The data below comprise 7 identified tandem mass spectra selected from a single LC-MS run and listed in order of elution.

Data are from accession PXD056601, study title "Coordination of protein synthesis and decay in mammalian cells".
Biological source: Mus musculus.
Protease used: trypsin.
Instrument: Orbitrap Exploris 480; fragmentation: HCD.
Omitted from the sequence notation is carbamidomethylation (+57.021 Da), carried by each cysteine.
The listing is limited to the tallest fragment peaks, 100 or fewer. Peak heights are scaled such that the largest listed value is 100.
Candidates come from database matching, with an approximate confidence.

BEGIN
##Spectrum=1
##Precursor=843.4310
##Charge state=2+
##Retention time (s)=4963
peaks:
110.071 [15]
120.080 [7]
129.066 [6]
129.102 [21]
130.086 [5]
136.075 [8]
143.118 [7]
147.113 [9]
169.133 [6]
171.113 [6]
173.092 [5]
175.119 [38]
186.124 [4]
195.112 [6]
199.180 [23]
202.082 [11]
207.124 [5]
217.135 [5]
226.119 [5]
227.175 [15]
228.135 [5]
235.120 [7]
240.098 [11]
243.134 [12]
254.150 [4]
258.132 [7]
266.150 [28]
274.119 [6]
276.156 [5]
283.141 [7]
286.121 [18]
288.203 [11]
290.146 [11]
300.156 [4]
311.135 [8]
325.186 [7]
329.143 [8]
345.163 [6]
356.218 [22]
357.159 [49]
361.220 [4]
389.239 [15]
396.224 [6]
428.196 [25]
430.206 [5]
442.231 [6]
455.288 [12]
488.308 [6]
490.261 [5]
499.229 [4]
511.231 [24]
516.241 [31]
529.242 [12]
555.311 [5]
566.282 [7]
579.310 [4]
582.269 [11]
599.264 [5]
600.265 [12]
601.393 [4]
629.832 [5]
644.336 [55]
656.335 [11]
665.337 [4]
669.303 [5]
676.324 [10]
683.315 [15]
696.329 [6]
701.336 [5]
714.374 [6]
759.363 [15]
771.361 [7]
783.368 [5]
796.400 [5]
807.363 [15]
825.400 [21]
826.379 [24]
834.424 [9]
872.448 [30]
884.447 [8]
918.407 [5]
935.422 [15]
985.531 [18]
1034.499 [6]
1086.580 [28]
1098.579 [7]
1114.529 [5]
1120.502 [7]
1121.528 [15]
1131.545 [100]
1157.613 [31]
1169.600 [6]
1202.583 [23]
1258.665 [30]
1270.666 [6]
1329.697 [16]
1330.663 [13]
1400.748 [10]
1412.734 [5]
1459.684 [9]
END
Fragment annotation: {"175.119": "y1", "361.220": "y3", "490.261": "y4", "676.324": "y6", "807.363": "y7", "935.422": "y8", "1034.499": "y9", "1131.545": "y10", "566.282": "y10(2+)", "1202.583": "y11", "1459.684": "y13", "227.175": "b2", "356.218": "b3", "555.311": "b5", "918.407": "y8-17", "1114.529": "y10-17", "199.180": "a2", "834.424": "precursor-18(2+)", "311.135": "internal-EQA-18", "325.186": "internal-PVQ", "329.143": "internal-EQA", "396.224": "internal-QAPV", "442.231": "internal-IEQA"}
Assignment: LIEQAPVQMGEESVR
Conf.: 99%

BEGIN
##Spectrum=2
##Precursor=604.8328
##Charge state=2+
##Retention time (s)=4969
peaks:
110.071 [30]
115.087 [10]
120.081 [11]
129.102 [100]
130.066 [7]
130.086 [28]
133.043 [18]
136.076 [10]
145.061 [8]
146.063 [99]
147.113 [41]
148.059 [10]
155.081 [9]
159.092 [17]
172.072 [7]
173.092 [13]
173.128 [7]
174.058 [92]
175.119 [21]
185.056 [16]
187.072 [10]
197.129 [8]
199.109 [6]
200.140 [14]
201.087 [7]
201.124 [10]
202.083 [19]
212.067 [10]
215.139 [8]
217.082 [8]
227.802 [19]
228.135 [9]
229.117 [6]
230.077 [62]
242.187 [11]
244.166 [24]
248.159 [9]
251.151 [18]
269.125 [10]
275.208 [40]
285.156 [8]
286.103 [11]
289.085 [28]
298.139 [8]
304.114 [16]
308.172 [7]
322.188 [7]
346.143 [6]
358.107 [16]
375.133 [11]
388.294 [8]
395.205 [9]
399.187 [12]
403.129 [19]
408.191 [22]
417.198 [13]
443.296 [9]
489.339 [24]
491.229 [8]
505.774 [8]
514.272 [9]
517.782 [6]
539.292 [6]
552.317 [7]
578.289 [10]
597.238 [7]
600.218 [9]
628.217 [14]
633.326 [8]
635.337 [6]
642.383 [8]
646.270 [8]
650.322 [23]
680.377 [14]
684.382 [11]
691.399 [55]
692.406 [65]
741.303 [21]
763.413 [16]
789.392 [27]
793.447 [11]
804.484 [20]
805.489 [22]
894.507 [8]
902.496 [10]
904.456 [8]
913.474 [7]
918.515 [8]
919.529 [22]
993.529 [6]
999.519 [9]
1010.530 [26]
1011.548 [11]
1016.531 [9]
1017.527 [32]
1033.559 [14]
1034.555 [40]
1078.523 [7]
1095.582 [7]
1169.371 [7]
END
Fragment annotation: {"175.119": "y1", "552.317": "y4", "680.377": "y5", "894.507": "y7", "1095.582": "y9", "201.124": "b2", "1034.555": "b9", "539.292": "y9-18(2+)", "298.139": "b3-17", "399.187": "b4-17", "1017.527": "b9-17", "173.128": "a2", "136.076": "Imm-Y"}
Assignment: LSNTLQTYIR
Conf.: 90%
Likely also present: SGCEGHLPWPNGICTK/3 at m/z 604.94, with b2 145.061, y1 147.113, y2 248.159, y3 408.191, b6 628.217, b7 741.303, y7 789.392

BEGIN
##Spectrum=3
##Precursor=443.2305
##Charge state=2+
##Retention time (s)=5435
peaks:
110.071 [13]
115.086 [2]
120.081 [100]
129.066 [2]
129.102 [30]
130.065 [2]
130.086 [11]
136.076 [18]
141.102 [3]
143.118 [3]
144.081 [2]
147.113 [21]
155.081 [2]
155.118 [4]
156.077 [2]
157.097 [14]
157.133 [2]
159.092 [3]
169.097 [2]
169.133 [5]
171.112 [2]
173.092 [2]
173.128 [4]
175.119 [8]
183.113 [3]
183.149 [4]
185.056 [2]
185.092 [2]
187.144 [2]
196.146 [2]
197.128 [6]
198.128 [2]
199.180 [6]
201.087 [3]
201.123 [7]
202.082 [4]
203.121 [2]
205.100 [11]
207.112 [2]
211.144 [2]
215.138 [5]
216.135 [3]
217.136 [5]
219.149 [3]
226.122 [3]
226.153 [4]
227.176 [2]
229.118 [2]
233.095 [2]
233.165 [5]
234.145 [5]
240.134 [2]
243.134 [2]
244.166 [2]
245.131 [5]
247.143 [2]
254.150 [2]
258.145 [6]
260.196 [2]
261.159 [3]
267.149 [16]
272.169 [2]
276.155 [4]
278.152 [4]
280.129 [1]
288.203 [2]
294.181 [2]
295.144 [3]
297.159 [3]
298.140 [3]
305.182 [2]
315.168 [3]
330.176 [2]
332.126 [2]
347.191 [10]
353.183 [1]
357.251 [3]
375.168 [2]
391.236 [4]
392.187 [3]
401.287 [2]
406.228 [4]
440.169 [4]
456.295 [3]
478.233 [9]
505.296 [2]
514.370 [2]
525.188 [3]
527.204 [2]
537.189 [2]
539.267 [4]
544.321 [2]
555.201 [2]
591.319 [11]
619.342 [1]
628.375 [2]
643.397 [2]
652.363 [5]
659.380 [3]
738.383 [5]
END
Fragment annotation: {"147.113": "y1", "276.155": "y2", "347.191": "y3", "478.233": "y4", "591.319": "y5", "738.383": "y6", "295.144": "b2", "539.267": "b4", "129.102": "y1-18", "130.086": "y1-17", "258.145": "y2-18", "267.149": "a2", "332.126": "internal-MAE", "120.081": "Imm-F"}
Assignment: FFLMAEK
Conf.: 99%

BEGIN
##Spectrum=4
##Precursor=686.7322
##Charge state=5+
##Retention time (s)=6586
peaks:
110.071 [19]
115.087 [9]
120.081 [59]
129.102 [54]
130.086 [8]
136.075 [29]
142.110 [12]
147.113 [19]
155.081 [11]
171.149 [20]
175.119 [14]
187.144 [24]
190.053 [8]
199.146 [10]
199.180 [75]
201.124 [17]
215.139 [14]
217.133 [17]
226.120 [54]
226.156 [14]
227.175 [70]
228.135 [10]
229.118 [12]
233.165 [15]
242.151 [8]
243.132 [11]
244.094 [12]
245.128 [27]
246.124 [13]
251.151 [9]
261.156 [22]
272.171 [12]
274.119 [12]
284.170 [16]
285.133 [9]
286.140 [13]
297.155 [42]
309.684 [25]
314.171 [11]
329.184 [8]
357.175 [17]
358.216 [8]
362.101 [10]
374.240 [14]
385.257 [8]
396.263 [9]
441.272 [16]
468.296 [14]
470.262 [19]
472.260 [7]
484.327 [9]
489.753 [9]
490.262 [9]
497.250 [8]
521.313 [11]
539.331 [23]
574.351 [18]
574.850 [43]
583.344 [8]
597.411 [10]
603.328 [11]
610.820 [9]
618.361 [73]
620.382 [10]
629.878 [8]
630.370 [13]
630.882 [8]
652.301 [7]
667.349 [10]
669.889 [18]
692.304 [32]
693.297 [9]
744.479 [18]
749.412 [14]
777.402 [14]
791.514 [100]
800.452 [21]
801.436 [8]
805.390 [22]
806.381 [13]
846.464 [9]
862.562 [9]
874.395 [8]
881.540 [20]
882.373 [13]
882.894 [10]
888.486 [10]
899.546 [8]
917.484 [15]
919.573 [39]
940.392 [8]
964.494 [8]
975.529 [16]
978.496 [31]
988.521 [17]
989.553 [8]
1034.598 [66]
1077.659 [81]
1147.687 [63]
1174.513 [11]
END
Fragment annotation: {"147.113": "y1", "261.156": "y2", "374.240": "y3", "521.313": "y4", "618.361": "y5", "309.684": "y5(2+)", "749.412": "y6", "777.402": "y13(2+)", "620.382": "b5", "978.496": "b8", "489.753": "b8(2+)", "129.102": "y1-18", "130.086": "y1-17", "110.071": "Imm-H", "120.081": "Imm-F", "136.075": "Imm-Y"}
Assignment: IKQHLENDPGSNEDADIPKGYMDLMPFINK
Conf.: 90%
Likely also present: LLLDGAPLIAIHK/2 at m/z 687.43, with b2 227.175, y2 284.170, y4 468.296, b6 583.344, y7 791.514, y9 919.573, y10 1034.598, y11 1147.687

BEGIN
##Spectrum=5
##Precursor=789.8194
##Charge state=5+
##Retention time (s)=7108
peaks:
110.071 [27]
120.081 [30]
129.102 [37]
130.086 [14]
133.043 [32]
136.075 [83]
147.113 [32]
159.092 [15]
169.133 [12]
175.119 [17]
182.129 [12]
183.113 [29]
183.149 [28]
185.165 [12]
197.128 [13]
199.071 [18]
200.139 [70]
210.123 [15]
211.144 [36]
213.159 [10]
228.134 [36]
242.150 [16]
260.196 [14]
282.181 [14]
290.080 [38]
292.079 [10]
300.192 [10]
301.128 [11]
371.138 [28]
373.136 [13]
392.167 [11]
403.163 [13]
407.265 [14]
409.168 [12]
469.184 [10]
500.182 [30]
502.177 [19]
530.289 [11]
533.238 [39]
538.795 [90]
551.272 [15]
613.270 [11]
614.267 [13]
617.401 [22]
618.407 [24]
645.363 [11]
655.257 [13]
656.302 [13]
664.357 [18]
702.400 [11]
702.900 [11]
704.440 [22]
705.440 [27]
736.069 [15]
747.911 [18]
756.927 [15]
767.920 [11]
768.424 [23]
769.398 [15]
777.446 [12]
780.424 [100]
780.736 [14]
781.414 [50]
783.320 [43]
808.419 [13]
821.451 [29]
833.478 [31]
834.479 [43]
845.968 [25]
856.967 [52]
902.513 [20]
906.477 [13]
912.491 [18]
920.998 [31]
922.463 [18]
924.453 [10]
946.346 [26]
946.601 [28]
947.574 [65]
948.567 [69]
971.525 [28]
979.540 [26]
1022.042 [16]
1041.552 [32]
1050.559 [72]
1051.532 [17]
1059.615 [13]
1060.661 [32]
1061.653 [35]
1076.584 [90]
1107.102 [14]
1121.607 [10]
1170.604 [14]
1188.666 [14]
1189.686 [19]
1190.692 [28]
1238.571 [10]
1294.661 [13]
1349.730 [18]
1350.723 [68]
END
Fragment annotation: {"147.113": "y1", "656.302": "y6", "769.398": "y7", "979.540": "y9", "1076.584": "y10", "538.795": "y10(2+)", "1294.661": "y12", "301.128": "b2", "551.272": "b4", "664.357": "b5", "777.446": "b6", "906.477": "b7", "1121.607": "b9", "747.911": "b12(2+)", "845.968": "b14(2+)", "902.513": "b15(2+)", "1041.552": "b17(2+)", "1170.604": "b20(2+)", "780.736": "b20(3+)", "129.102": "y1-18", "130.086": "y1-17", "530.289": "y10-17(2+)", "282.181": "internal-VLS-18", "300.192": "internal-VLS", "110.071": "Imm-H", "136.075": "Imm-Y"}
Assignment: HYLHIIESKPLYPVIYDSNGVVLSMPPIINGNHSK
Conf.: 99%

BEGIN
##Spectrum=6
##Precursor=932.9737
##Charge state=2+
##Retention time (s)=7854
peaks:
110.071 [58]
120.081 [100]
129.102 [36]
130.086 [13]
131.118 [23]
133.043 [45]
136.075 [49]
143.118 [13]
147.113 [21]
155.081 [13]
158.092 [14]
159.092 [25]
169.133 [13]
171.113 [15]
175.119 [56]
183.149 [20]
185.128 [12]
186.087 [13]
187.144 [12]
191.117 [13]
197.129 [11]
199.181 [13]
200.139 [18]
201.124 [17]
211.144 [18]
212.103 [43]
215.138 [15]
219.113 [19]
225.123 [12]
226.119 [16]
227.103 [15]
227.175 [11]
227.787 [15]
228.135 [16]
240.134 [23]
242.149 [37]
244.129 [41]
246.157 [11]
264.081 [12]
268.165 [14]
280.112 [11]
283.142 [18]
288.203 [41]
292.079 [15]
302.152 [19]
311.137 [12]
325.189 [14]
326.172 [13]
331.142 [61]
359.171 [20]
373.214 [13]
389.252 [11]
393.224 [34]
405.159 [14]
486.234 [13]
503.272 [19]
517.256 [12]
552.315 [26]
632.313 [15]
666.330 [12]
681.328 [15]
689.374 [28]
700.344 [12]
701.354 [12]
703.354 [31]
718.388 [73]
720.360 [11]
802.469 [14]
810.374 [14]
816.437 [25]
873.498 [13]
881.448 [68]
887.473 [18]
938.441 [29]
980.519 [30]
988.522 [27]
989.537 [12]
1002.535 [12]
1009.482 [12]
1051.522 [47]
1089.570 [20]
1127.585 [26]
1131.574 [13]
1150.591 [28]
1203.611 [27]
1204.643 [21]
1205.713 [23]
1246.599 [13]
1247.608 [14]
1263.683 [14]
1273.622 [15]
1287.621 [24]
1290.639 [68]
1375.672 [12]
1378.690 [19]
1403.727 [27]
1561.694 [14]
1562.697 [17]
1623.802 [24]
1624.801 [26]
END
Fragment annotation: {"175.119": "y1", "288.203": "y2", "810.374": "y6", "938.441": "y7", "1051.522": "y8", "1150.591": "y9", "1263.683": "y10", "1378.690": "y11", "1623.802": "y14", "242.149": "b2", "158.092": "y1-17", "517.256": "y8-18(2+)", "225.123": "b2-17", "120.081": "Imm-F", "1624.801": "y14 isotope"}
Assignment: IQSSADLVIQEFMDLR
Conf.: 99%

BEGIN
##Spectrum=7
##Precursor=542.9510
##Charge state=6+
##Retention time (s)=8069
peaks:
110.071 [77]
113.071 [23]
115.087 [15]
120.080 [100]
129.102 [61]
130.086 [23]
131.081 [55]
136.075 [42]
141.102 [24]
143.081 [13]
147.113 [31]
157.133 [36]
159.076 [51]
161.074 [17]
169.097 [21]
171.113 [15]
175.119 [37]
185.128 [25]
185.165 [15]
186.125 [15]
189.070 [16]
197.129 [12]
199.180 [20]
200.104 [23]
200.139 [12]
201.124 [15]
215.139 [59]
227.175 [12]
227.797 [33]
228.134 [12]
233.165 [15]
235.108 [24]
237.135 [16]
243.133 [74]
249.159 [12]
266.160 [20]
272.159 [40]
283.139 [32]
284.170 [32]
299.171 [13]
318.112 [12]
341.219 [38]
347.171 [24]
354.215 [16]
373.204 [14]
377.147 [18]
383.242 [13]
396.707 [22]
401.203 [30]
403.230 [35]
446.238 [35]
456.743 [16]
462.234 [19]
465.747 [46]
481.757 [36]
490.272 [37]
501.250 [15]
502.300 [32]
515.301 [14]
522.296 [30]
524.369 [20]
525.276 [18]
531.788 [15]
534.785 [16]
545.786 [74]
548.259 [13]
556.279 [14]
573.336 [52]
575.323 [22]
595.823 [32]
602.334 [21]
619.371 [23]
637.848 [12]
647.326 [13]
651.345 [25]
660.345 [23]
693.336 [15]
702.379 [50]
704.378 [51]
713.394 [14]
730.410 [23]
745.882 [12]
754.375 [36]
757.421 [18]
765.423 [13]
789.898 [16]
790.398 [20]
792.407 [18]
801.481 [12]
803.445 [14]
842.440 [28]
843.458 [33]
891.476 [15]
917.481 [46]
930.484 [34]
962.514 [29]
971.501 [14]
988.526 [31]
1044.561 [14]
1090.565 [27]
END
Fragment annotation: {"147.113": "y1", "284.170": "y2", "383.242": "y3", "619.371": "y5", "843.458": "y7", "930.484": "y8", "465.747": "y8(2+)", "522.296": "y9(2+)", "595.823": "y10(2+)", "660.345": "y11(2+)", "754.375": "y13(2+)", "789.898": "y14(2+)", "159.076": "b2", "272.159": "b3", "401.203": "b4", "745.882": "b14(2+)", "129.102": "y1-18", "130.086": "y1-17", "266.160": "y2-18", "602.334": "y5-17", "456.743": "y8-18(2+)", "651.345": "y11-18(2+)", "131.081": "a2", "200.104": "internal-AAG", "299.171": "internal-VAQ", "318.112": "internal-GME", "556.279": "internal-PPDFV", "693.336": "internal-PPDFVH", "110.071": "Imm-H", "120.080": "Imm-F", "790.398": "y14(2+) isotope"}
Assignment: SALEPPDFVHVVAQIAAGMEFLSSHHVVHK
Conf.: 99%